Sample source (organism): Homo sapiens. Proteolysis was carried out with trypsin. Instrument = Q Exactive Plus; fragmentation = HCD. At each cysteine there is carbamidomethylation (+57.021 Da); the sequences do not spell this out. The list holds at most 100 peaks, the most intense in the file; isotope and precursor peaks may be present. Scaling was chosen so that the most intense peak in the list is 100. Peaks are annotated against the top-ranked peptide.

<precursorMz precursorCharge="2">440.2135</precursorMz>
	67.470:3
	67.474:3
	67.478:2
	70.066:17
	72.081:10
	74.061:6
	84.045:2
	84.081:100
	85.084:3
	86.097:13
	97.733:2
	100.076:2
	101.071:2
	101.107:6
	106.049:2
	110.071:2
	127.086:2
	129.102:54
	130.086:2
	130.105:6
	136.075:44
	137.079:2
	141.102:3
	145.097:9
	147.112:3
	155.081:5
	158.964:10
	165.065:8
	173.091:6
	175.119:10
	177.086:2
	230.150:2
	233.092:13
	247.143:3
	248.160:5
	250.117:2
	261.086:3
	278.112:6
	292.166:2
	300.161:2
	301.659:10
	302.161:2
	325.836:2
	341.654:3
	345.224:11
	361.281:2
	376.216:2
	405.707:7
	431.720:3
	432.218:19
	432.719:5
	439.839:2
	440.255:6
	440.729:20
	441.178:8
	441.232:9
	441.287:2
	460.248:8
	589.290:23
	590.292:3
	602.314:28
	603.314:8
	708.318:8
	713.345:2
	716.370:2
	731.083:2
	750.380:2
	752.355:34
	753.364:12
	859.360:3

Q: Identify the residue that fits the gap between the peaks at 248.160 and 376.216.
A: Taking the difference yields 128.056, in agreement with glutamine (Q), residue mass 128.059.

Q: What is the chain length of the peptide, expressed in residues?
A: 7 residues long.

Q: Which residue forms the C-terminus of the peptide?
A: Residue: lysine (K).

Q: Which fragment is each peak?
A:
147.11 → y1
248.16 → y2
376.22 → y3
602.31 → y5
301.66 → y5^2
278.11 → b2
129.10 → y1-H2O
130.09 → y1-NH3
230.15 → y2-H2O
261.09 → b2-NH3
250.12 → a2
70.07 → imm(P)
74.06 → imm(T)
84.05 → imm(E-H2O)
84.08 → imm(K-NH3)
101.07 → imm(Q)
101.11 → imm(K)
136.08 → imm(Y)
85.08 → imm(K-NH3)+i
130.11 → y1-H2O+i
137.08 → imm(Y)+i
302.16 → y5^2+i
603.31 → y5+i

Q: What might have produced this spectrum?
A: YNPEQTK (98%)

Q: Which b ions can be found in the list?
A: b2.